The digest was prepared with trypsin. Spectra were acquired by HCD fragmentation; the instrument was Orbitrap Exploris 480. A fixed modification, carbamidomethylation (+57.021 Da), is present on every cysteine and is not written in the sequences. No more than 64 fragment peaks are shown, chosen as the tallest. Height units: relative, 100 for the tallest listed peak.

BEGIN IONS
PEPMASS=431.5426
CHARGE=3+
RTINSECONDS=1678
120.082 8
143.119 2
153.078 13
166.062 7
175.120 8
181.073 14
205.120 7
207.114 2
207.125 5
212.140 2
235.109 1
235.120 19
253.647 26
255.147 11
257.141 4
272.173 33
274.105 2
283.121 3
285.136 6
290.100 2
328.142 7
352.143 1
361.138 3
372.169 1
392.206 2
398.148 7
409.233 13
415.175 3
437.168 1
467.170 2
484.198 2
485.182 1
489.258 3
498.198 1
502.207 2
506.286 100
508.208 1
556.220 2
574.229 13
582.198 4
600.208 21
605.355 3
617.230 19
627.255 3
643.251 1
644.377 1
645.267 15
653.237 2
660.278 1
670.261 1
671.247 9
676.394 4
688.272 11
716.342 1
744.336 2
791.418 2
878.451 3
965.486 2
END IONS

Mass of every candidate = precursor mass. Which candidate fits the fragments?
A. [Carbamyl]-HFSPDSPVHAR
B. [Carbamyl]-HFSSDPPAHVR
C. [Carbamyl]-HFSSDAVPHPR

Answer: C

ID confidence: 90%
Fragment annotation: y1 = 175.120, y2 = 272.173, y3 = 409.233, y3²⁺ = 205.120, y4 = 506.286, y4²⁺ = 253.647, y5 = 605.355, y6 = 676.394, y7 = 791.418, y8 = 878.451, y9 = 965.486, b1 = 181.073, b2 = 328.142, b3 = 415.175, b4 = 502.207, b5 = 617.230, b6 = 688.272, y2-NH3 = 255.147, y3-NH3 = 392.206, y4-NH3 = 489.258, b4-H2O = 484.198, b6-H2O = 670.261, a1 = 153.078, a6 = 660.278, internal FS-CO = 207.114, internal PH-CO = 207.125, internal FS = 235.109, internal PH = 235.120, internal SDA = 274.105, internal SSD = 290.100, internal SSDA = 361.138, internal FSSD = 437.168, immonium F = 120.082